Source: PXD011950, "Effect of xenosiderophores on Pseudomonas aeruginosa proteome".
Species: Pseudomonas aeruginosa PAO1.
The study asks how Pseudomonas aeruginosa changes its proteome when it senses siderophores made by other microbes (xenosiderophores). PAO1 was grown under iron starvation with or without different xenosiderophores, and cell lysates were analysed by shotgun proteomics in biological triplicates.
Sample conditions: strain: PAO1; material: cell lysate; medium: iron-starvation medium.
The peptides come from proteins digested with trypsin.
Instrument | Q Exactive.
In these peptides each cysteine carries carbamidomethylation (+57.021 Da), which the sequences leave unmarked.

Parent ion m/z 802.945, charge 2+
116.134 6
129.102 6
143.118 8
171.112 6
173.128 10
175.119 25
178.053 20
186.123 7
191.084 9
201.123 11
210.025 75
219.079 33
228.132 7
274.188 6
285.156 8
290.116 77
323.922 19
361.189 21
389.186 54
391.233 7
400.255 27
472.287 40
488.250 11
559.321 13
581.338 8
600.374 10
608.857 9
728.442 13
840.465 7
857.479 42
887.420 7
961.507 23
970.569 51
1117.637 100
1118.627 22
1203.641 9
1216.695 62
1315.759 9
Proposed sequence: SMAVVFIEQKPVTR
Estimated confidence: 0.99
Next best: n/a
Cleavages seen: 10 of 13; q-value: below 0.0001; Source protein: Protein translocase subunit SecD (secD, Q9HXI1); Protein positions: 361-374; Organism: Pseudomonas aeruginosa; Measured neutral mass: 1603.875 Da; Order not shown by the fragments: S1-M2, P11-T13
Peaks accounted for: y1+ +R = 175.119 | y4+ +PVT = 472.287 | y5+ +K = 600.374 | y6+ +Q = 728.442 | y7+ +E = 857.479 | y8+ +I = 970.569 | y9+ +F = 1117.637 | y9++ = 559.321 | y10+ +V = 1216.695 | y10++ = 608.857 | y11+ +V = 1315.759 | b2+ +SM = 219.079 | b3+ +A = 290.116 | b4+ +V = 389.186 | b5+ +V = 488.250 | y7-NH3+ = 840.465 | a2+ = 191.084 | a4+ = 361.189 | internal AV-CO = 143.118 | internal AV = 171.112 | internal VT-CO = 173.128 | internal VT = 201.123